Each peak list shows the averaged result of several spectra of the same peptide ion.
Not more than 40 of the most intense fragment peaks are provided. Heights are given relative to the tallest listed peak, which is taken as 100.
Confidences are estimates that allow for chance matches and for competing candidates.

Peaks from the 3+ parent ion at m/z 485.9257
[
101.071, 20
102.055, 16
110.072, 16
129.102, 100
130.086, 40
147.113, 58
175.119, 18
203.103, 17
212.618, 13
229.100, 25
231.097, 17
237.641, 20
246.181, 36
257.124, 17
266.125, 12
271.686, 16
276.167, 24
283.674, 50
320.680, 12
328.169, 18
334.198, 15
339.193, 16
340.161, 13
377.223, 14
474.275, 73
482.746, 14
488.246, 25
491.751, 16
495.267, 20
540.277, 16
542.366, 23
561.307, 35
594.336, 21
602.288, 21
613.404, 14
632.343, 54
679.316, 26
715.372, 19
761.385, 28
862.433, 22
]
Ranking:
1) TKH(cam)AVTEASPMVK [70%]
2) TK(cam)HAVTEASPMVK [25%]
3) (cam)-TKHAVTEASPMVK [5%]
Taxon: Escherichia coli
Assigned peaks (best match): 129.102 y1-H2O, 474.275 y4, 147.113 y1, 632.343 y6, 130.086 y1-NH3, 246.181 y2, 561.307 y5, 761.385 y7, 229.100 PM internal, 862.433 y8, 594.336 b5, 237.641 y4(2+), 495.267 b4, 328.169 PMV internal, 231.097 TE internal, 203.103 TE-CO internal, 110.072 immonium H, 339.193 b6-H2O(2+), 102.055 immonium E, 491.751 b9(2+), 540.277 b10(2+), 377.223 y3, 482.746 b9-H2O(2+), 212.618 b3(2+), 266.125 H(cam)A internal

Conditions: Derived from Escherichia coli. Peptides were fragmented with HCD.